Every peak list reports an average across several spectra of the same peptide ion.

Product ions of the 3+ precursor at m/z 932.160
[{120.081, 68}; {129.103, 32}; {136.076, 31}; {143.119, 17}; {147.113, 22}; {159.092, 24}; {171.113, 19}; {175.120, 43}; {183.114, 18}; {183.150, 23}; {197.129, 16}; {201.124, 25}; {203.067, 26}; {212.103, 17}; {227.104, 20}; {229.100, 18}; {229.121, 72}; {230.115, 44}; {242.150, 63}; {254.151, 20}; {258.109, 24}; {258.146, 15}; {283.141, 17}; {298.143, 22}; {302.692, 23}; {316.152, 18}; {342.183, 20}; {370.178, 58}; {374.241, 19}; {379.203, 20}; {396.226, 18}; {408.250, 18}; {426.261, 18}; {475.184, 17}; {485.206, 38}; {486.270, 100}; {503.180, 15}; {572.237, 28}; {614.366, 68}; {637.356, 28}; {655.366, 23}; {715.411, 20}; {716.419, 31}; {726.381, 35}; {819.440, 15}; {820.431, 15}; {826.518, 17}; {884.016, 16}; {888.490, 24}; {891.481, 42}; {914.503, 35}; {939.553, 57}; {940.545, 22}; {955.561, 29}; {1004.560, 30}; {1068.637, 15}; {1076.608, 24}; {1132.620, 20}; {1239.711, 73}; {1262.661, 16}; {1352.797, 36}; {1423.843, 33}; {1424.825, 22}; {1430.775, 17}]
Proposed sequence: C[Pyro-carbamidomethyl]IIDSSGEALSAALAIGNIELVKPNQK
Estimated confidence: probable
Monoisotopic mass: 2793.4582 Da
Intensity explained: 43%
Residues whose order the peaks leave open: C1-I3, S6-L14, G17-N18, L21-V22, P24-Q26
Peak annotations: 129.103: y1-H2O, 147.113: y1, 212.103: int. SAA-H2O, 229.100: a2, 230.115: int. SAA, 242.150: int. AIG, 258.109: int. GEA, 258.146: y2-NH3, 298.143: int. IDS-H2O, 316.152: int. IDS, 342.183: a3, 370.178: b3, 485.206: b4, 486.270: y4, 572.237: b5, 614.366: y5, 826.518: y7, 955.561: y8, 1068.637: y9, 1239.711: y11, 1352.797: y12, 1423.843: y13, 1424.825: y13 13C

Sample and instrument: The sample is from Escherichia coli. Peptide fragmentation: HCD.